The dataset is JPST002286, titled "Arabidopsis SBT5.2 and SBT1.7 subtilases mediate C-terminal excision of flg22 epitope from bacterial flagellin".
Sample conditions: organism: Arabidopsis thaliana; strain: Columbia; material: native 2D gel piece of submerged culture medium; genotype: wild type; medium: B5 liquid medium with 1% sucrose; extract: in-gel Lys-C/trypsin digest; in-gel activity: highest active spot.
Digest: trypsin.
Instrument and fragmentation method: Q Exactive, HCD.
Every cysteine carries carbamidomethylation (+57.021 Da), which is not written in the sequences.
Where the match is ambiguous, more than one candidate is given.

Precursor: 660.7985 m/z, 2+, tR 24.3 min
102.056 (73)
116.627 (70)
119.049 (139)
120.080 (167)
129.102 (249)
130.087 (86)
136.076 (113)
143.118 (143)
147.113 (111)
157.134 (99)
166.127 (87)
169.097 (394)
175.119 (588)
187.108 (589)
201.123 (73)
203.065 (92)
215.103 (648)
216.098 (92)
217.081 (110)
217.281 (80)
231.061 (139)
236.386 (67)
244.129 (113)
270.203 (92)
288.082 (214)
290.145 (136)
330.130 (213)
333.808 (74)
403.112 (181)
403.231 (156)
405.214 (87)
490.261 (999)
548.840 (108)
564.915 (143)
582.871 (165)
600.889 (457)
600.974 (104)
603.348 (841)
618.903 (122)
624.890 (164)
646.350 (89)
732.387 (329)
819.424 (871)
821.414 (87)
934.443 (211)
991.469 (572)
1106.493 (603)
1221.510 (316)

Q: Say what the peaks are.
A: {"y1": 175.119, "y2": 290.145, "y3": 403.231, "y4": 490.261, "y5": 603.348, "y6": 732.387, "y7": 819.424, "y8": 934.443, "y9": 991.469, "y10": 1106.493, "y11": 1221.510, "b2": 215.103, "b3": 330.130, "a2": 187.108, "internal IS": 201.123, "internal DS": 203.065, "internal SE": 217.081, "internal DD": 231.061, "internal DDG": 288.082, "internal DDGD": 403.112, "imm(E)": 102.056}

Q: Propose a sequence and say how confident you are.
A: VDDGDSEISLDR
Match confidence: 0.99
Next best: none

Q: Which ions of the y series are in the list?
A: y1, y2, y3, y4, y5, y6, y7, y8, y9, y10 and y11.

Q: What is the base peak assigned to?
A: m/z 490.261 is assigned as y4, that is, the last 4 residues (SLDR), charge 1+.